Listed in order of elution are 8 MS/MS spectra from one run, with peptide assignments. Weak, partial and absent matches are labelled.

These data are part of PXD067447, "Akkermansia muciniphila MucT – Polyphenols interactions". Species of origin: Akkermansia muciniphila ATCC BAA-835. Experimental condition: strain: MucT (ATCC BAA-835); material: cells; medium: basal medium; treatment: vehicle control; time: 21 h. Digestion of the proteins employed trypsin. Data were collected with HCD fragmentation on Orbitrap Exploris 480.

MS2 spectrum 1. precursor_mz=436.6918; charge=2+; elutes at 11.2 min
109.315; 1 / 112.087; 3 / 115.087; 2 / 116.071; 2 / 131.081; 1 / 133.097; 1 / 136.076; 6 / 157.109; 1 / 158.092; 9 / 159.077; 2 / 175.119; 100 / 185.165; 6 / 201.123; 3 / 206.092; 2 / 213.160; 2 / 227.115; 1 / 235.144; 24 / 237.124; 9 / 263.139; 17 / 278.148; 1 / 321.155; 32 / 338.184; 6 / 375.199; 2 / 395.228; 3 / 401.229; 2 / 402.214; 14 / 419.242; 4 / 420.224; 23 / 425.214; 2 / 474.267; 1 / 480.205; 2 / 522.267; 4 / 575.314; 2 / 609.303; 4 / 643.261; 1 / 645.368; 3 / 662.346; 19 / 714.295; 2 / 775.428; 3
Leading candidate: SAAYMC(pam)R
Reliability: 0.50
Also possible: another sequence or form (0.50)
Interpreted peaks: 175.119 y1; 158.092 y1-NH3; 136.076 immonium Y; 112.087 immonium R-NH3; 714.295 y5; 159.077 b2; 480.205 y3; 157.109 y1-H2O; 131.081 a2; 643.261 y4

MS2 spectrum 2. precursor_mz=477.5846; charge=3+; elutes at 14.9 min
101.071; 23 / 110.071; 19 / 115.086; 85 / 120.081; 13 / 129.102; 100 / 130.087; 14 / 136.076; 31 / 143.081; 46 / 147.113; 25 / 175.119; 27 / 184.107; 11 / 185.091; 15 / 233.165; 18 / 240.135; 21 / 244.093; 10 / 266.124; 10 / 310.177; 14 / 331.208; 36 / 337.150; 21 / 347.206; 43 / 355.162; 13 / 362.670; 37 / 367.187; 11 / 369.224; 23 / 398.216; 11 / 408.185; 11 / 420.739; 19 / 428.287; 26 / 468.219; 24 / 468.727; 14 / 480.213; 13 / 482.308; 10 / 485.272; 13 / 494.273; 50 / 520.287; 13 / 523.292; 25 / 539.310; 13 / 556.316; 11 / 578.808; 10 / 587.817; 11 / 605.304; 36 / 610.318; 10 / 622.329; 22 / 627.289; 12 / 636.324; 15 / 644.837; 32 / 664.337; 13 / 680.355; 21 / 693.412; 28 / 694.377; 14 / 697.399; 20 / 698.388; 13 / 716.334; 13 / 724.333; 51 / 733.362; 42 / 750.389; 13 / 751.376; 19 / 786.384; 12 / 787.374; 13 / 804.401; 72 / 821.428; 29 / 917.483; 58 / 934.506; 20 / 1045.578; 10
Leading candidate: no confident match

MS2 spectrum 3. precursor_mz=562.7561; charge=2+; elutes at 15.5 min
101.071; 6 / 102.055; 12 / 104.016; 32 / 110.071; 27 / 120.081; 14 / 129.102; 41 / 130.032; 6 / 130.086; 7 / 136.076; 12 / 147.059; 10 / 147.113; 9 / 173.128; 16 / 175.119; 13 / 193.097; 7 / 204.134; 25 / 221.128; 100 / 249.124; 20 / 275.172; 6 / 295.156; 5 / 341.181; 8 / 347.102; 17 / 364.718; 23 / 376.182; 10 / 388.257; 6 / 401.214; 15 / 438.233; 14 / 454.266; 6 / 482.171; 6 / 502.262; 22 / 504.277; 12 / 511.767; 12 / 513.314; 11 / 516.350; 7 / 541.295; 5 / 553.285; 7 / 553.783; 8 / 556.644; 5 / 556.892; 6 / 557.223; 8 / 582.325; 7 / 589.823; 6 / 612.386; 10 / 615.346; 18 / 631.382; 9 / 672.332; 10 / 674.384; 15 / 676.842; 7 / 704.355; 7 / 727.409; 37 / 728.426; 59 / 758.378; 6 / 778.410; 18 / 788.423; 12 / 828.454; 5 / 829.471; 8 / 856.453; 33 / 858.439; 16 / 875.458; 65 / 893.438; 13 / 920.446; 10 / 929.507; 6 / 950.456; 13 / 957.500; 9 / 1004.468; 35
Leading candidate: C(pam)GDYITPER
Reliability: 0.40
Also possible: another sequence or form (0.60)
Interpreted peaks: 502.262 y4; 615.346 y5; 778.410 y6; 347.102 b3; 401.214 y3; 175.119 y1; 950.456 y8; 893.438 y7; 136.076 immonium Y; 102.055 immonium E; 147.059 a1

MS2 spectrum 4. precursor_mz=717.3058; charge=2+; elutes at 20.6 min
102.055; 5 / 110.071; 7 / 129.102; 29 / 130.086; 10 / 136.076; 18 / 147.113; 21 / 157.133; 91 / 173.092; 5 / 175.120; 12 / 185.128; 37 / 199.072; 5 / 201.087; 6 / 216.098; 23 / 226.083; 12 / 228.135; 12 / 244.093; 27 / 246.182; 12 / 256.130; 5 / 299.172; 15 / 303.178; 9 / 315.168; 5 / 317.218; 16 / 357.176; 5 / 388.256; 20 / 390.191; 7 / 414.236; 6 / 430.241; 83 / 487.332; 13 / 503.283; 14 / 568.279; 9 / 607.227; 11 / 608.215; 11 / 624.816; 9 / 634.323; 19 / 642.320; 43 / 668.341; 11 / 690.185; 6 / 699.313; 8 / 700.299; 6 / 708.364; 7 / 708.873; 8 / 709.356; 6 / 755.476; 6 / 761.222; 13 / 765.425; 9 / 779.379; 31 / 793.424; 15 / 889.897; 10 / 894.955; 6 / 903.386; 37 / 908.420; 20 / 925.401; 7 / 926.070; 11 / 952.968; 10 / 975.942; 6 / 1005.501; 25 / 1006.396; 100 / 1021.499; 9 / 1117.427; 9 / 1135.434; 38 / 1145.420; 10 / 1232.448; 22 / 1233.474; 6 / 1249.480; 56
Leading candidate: ALNECN(-nh3)GDMDAAVK
Reliability: 0.70
Also possible: another sequence or form (0.30)
Interpreted peaks: 1006.396 y10; 157.133 a2; 1249.480 y12; 1135.434 y11; 185.128 b2; 903.386 y9; 129.102 y1-H2O; 244.093 int. NE; 216.098 int. NE-CO; 1232.448 y12-NH3; 147.113 y1; 388.256 y4; 634.323 y6; 317.218 y3; 299.172 b3; 503.283 y5; 228.135 int. LN; 226.083 int. NE-H2O; 246.182 y2; 130.086 y1-NH3; 1117.427 y11-H2O; 102.055 immonium E; 357.176 int. LNE

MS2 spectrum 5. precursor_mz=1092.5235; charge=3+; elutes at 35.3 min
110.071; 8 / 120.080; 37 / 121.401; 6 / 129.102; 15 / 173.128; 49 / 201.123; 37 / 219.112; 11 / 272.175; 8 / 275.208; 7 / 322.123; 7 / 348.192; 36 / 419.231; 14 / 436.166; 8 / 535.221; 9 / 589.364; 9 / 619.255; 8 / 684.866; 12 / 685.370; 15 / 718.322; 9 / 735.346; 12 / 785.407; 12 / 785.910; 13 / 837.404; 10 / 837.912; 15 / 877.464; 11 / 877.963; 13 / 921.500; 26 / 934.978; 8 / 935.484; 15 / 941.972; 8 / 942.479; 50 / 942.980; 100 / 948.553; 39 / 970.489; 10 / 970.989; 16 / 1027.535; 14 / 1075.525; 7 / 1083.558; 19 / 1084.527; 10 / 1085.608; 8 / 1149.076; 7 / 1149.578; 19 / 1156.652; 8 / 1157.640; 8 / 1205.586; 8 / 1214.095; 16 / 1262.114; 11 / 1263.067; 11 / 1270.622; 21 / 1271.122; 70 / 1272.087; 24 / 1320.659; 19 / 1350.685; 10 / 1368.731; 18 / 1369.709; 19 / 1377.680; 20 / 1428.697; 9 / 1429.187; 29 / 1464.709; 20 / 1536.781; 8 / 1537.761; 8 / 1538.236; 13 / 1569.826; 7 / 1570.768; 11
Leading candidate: SIFACNVNEDELADAISN(deam)PDAHPYVSQVKK
Reliability: 0.70
Also possible: another sequence or form (0.30)
Interpreted peaks: 1271.122 y23 2+; 173.128 a2; 948.553 y8; 201.123 b2; 120.080 immonium F; 348.192 b3; 1429.187 y26 2+; 1464.709 y27 2+; 1377.680 y25 2+; 1149.578 y21 2+; 1320.659 y24 2+; 1083.558 y20-NH3 2+; 1368.731 y12; 970.989 y18 2+; 1214.095 y22 2+; 129.102 y1-H2O; 935.484 y17 2+; 685.370 y12 2+ iso1; 1027.535 y19 2+; 419.231 b4; 785.910 y14 2+; 877.963 y16 2+; 1538.236 y28 2+; 684.866 y12 2+; 735.346 b7; 1262.114 y23-H2O 2+; 1570.768 y14; 219.112 int. FA; 718.322 b7-NH3; 589.364 y5; 1085.608 y9; 1156.652 y10; 1205.586 y22-NH3 2+; 436.166 int. FACN; 110.071 immonium H; 619.255 b6-NH3; 275.208 y2; 322.123 int. FAC

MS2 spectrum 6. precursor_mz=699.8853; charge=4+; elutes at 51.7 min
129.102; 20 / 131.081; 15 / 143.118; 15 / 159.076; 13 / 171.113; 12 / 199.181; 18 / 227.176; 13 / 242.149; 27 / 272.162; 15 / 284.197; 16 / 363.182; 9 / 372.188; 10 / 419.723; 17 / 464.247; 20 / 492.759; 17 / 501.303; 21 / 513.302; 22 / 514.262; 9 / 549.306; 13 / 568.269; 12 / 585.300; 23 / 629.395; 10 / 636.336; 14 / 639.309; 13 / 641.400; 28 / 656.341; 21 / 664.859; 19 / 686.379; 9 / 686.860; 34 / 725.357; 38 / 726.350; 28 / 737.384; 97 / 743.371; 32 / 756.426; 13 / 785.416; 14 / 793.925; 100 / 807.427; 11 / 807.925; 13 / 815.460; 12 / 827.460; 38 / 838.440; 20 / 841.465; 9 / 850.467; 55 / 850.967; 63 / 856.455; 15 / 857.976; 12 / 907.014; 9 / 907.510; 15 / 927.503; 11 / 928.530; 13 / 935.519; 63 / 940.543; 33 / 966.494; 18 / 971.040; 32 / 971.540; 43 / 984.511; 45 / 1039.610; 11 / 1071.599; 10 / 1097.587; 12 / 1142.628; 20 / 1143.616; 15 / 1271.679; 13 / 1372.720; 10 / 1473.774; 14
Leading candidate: SALQNAASIAGLLLTTECVIT(-h2o)DKPEKK
Reliability: 0.65
Also possible: SALQNAASIAGLLLTTECVITD(-h2o)KPEKK (0.25)
Interpreted peaks for the leading candidate: 793.925 y14 2+; 737.384 y13 2+; 850.967 y15 2+ iso1; 935.519 y17 2+; 850.467 y15 2+; 984.511 b11; 971.540 y18 2+ iso1; 725.357 b8-H2O; 827.460 y7; 686.860 y12 2+; 940.543 y8; 971.040 y18 2+; 743.371 b8; 726.350 b8-NH3; 242.149 y4-H2O 2+; 585.300 b6; 656.341 b7; 501.303 y4; 129.102 y1-H2O; 1142.628 y10; 838.440 b9-H2O; 966.494 b11-H2O; 199.181 int. LL-CO; 284.197 int. GLL; 907.510 y16 2+ iso1; 272.162 b3; 143.118 int. GL-CO; 856.455 b9; 131.081 a2; 1473.774 y13; 636.336 y11 2+; 785.416 y14-NH3 2+; 159.076 b2; 639.309 b7-NH3; 227.176 int. LL; 1271.679 y11; 171.113 int. GL; 568.269 b6-NH3; 1097.587 b12; 927.503 b10; 1039.610 y9; 629.395 y5; 1372.720 y12; 514.262 b5; 841.465 y15-H2O 2+; 907.014 y16 2+

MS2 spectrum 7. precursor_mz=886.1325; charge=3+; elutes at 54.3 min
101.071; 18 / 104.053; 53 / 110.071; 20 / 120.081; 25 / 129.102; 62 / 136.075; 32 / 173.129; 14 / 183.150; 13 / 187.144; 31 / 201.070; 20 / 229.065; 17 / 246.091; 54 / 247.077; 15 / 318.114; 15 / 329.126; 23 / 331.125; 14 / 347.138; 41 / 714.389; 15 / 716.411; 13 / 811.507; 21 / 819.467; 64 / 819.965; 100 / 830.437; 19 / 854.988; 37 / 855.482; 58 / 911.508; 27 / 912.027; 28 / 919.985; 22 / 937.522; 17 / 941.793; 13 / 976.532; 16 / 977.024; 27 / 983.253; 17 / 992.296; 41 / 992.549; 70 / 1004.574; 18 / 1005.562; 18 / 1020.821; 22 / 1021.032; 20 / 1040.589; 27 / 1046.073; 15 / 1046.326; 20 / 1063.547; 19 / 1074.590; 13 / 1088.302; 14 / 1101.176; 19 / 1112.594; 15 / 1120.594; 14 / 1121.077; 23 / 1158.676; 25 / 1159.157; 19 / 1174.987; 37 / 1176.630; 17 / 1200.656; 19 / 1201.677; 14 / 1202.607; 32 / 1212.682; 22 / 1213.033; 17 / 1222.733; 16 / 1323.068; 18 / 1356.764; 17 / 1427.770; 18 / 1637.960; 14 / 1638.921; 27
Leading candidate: MDASTAAWLAPLAGVNLELKEIEGR picked at isotope +1
Reliability: 0.90
Also possible: -
Interpreted peaks: 819.965 y15 2+ iso1; 819.467 y15 2+; 855.482 y16 2+ iso1; 104.053 immonium M; 854.988 y16 2+; 911.508 y17 2+; 1200.656 y10; 1004.574 y18 2+; 1427.770 y13; 1356.764 y12; 229.065 b2-H2O; 247.077 b2; 318.114 b3; 714.389 y13 2+

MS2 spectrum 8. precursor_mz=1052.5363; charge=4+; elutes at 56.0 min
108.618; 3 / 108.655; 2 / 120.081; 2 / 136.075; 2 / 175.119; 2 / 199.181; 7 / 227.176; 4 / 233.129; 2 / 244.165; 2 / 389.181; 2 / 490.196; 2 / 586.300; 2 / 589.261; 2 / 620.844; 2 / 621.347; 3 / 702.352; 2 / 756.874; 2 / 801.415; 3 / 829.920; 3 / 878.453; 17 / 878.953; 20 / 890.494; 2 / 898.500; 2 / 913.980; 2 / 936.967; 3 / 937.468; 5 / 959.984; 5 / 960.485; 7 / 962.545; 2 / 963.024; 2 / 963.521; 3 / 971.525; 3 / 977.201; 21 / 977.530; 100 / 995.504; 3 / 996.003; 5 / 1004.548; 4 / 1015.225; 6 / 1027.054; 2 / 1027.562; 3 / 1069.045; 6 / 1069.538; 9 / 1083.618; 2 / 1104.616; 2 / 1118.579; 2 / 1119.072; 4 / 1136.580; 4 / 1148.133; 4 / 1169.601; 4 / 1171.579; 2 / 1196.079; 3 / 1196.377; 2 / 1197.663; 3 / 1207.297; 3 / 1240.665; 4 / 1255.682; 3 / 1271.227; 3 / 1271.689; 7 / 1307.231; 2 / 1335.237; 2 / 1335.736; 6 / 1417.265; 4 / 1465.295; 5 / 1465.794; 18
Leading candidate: MTGAEVLVEC(pam)LVREGVDVVFAYPGGASMPIHQALSHQPK
Reliability: 0.35
Also possible: another sequence or form (0.65)
Interpreted peaks: 878.953 y17 2+ iso1; 878.453 y17 2+; 1069.538 y20 2+ iso1; 960.485 y18 2+ iso1; 1069.045 y20 2+; 937.468 b17 2+ iso1; 959.984 y18 2+; 996.003 y19 2+ iso1; 1119.072 y21 2+ iso1; 1136.580 b21-NH3 2+; 1255.682 y11; 936.967 b17 2+; 1027.562 y9-H2O; 801.415 b8; 829.920 b15 2+; 995.504 y19 2+; 136.075 immonium Y; 244.165 y2; 702.352 b7; 589.261 b6; 490.196 b5; 1118.579 y21 2+; 120.081 immonium F; 890.494 y8-H2O